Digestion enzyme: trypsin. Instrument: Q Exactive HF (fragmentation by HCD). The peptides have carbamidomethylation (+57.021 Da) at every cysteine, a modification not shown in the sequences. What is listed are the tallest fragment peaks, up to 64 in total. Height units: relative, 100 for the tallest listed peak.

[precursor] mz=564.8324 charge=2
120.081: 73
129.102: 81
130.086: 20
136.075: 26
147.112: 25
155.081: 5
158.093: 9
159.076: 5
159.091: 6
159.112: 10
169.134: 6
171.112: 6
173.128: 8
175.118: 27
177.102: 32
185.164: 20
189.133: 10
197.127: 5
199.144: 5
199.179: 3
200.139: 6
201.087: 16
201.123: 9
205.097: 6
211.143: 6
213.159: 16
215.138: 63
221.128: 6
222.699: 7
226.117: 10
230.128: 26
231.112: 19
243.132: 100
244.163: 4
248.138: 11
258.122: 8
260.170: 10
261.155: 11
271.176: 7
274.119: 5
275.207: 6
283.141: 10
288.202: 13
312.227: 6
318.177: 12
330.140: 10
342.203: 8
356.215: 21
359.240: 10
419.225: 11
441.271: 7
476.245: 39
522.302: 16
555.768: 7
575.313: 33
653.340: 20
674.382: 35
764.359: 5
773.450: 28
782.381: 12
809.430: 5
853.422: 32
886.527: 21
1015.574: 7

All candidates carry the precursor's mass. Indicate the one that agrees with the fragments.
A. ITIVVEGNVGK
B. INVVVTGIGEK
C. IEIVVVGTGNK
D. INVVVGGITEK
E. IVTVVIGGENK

Answer: C
b and y ions matched in the spectrum: 3 for A, 2 for B, 12 for C, 2 for D and 4 for E.

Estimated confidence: confident
Annotated peaks: 129.102 = y1-H2O; 130.086 = y1-NH3; 147.112 = y1; 215.138 = a2; 243.132 = b2; 261.155 = y2; 312.227 = int. IVV; 318.177 = y3; 330.140 = int. GTGN; 342.203 = int. EIV; 356.215 = b3; 419.225 = y4; 441.271 = int. EIVV; 476.245 = y5; 575.313 = y6; 674.382 = y7; 773.450 = y8; 886.527 = y9; 1015.574 = y10